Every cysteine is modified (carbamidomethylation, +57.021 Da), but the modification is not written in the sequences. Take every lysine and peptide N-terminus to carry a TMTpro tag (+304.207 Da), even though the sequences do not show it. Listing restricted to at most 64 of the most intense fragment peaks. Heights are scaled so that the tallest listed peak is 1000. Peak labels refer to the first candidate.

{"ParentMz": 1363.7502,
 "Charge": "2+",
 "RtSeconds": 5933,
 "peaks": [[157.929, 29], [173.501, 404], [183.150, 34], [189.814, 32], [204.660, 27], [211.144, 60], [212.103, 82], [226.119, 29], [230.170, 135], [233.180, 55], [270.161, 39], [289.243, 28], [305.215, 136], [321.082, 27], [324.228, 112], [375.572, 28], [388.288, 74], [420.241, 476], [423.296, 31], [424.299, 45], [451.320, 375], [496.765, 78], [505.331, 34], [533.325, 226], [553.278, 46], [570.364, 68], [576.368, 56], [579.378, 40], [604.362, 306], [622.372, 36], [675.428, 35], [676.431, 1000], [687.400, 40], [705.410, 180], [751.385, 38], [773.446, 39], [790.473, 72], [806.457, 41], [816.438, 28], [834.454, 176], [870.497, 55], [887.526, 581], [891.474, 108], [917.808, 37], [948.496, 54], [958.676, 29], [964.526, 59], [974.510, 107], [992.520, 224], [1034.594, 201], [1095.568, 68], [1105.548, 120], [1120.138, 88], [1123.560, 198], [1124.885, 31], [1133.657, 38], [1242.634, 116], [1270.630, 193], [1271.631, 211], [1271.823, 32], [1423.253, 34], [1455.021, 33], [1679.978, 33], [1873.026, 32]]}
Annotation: y1 (451.320), y2 (579.378), y3 (676.431), y4 (790.473), y5 (887.526), y6 (1034.594), y7 (1133.657), b1 (420.241), b2 (533.325), b3 (604.362), b4 (705.410), b5 (834.454), b6 (891.474), b7 (992.520), b8 (1123.560), b9 (1270.630), y4-NH3 (773.446), y5-NH3 (870.497), b4-H2O (687.400), b5-H2O (816.438), b7-H2O (974.510), b8-H2O (1105.548), a2 (505.331), a3 (576.368), a5 (806.457), a7 (964.526), a8 (1095.568), a9 (1242.634), internal PL-CO (183.150), internal PL (211.144), internal PN (212.103), internal PQ (226.119), internal PLL (324.228), internal PLLV (423.296), internal PLLVF (570.364), cleaved tag (305.215), b9 iso1 (1271.631)
Peptide matches:
1. DLATEGTMFPLLVFPNPQK - 99%
Modified residues: only the fixed ones; Theoretical neutral mass: 2725.5010 Da; Explained intensity: 79%; Bond coverage: 16 of 18; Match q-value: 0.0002

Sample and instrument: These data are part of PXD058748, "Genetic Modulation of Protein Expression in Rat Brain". Source organism: Rattus norvegicus. Peptides were generated by digestion with trypsin. Which instrument and fragmentation? Orbitrap Fusion and HCD.